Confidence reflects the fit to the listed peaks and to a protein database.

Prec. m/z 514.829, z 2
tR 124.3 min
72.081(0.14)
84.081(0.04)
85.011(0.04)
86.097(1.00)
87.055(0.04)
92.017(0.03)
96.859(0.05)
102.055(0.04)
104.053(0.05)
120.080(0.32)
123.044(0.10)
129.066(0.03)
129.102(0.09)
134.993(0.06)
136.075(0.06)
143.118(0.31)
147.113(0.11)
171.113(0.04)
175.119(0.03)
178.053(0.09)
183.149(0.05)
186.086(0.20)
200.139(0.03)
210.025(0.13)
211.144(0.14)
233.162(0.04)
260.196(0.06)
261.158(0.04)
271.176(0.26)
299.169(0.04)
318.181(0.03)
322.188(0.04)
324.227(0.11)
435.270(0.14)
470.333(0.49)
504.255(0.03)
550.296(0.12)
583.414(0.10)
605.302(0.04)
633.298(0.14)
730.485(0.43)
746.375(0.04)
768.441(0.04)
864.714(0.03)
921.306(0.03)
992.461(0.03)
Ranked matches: {"AGGIFLPIIK": 0.99}
Theoretical neutral mass: 1027.6430 Da
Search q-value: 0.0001
Neutral mass: 1027.643 Da
Order taken from the database: A1-G2, P7-I8
Peaks accounted for: 84.081 K-NH3 immonium | 86.097 L/I immonium | 120.080 F immonium | 129.066 b(2) | 129.102 y(1)-H2O | 143.118 int GI-CO | 147.113 y(1) | 171.113 int GI | 183.149 int LP-CO | 186.086 b(3) | 211.144 int LP | 233.162 int IF-CO | 260.196 y(2) | 261.158 int IF | 271.176 a(4) | 299.169 b(4) | 318.181 int GIF | 324.227 int LPI | 470.333 y(4) | 583.414 y(5) | 730.485 y(6)
Likely interfering peptide: ARFEELNMDLFR, charge 3, m/z 514.26; its peaks: 175.119 y(1) | 322.188 y(2) | 435.270 y(3) | 504.255 b(4) | 550.296 y(4) | 633.298 b(5)

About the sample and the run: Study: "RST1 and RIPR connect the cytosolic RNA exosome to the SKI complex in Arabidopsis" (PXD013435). In terms of species, the sample is from Arabidopsis thaliana. Experimental condition: strain: Col-0; material: flower buds. Protease for the digest: trypsin. Acquired on Q Exactive.